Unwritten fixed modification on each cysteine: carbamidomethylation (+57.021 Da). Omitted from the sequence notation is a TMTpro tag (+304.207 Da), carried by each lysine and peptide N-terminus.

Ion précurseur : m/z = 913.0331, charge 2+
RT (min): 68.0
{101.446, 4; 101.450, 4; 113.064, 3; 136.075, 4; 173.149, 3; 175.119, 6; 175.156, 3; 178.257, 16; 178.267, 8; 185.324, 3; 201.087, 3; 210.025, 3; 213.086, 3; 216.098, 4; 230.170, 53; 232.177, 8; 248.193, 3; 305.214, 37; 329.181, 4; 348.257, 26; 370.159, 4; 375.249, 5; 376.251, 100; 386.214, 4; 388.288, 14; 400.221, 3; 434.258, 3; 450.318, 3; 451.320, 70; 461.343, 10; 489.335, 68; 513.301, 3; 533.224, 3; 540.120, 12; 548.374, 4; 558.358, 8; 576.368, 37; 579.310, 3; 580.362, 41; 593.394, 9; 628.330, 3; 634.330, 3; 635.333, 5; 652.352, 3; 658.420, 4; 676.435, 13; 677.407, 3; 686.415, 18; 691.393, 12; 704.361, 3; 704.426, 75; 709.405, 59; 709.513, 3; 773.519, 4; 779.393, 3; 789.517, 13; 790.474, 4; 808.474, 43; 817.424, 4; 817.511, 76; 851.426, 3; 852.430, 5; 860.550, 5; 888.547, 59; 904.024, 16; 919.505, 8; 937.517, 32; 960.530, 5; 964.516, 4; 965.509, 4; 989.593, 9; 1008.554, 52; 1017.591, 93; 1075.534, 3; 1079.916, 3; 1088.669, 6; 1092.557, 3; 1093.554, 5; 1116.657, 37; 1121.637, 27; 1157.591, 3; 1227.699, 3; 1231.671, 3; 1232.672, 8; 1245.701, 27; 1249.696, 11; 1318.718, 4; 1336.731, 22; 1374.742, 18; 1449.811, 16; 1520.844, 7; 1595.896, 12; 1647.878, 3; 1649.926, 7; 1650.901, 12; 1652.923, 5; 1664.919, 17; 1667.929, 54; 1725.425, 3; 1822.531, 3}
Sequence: ALSQLAEVEEK
Confidence in the match: near certain
Other contenders: none
Modifications: only the fixed ones
Chemical formula: C68[13C]14H139N15[15N]4O26
Error: +1.5 ppm
Matched intensity: 75%
Bonds covered: 10 of 10
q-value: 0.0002
Order not fixed by the main ion series: none
Peak annotations:
* 376.251 = b1
* 1017.591 = b7
* 817.511 = b5
* 704.426 = b4
* 451.320 = y1
* 489.335 = b2
* 709.405 = y3
* 888.547 = b6
* 1008.554 = y6
* 808.474 = y4
* 580.362 = y2
* 576.368 = b3
* 1116.657 = b8
* 305.214 = intact tag
* 937.517 = y5
* 1245.701 = b9
* 1121.637 = y7
* 348.257 = a1
* 1336.731 = y9
* 686.415 = b4-H2O
* 1374.742 = b10
* 904.024 = precursor-H2O++
* 1449.811 = y10
* 676.435 = a4
* 789.517 = a5
* 691.393 = y3-H2O
* 1249.696 = y8
* 461.343 = a2
* 989.593 = a7
* 558.358 = b3-H2O
* 919.505 = y5-H2O
* 1232.672 = y8-NH3
* 1088.669 = a8
* 860.550 = a6
* 548.374 = a3
* 329.181 = int LSQ
* 1318.718 = y9-H2O
* 216.098 = int SQ
* 1227.699 = b9-H2O
* 400.221 = int SQLA
* 201.087 = int AE

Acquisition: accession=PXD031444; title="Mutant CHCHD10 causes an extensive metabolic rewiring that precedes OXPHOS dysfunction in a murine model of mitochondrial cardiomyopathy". Organism: Mus musculus. Sample details: material: heart. The sample was digested using trypsin. Spectra from Orbitrap Fusion Lumos, fragmentation method HCD.